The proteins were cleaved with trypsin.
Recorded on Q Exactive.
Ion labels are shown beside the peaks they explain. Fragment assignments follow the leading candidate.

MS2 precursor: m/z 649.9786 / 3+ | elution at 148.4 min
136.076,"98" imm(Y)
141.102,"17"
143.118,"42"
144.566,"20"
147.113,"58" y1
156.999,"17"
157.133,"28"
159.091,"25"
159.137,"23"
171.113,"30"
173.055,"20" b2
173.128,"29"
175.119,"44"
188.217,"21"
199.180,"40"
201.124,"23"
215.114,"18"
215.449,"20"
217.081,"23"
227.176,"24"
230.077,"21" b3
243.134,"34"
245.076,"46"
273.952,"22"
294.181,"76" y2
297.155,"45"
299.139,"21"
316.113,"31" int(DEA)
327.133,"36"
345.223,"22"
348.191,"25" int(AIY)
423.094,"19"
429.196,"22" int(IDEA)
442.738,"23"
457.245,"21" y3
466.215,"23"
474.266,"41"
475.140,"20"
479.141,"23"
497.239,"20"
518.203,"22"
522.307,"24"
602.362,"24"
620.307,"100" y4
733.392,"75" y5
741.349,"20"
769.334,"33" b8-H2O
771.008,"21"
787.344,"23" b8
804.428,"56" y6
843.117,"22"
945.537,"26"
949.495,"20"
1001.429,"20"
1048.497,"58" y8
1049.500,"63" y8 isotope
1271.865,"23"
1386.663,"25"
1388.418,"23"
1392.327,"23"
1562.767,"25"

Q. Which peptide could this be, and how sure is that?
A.
* GDGIESDIIDEAIYYFK (prob. 99%)

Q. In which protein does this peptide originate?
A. Actin-related protein 2/3 complex subunit 3 (A0A8C4ELB3), residues 34 to 50.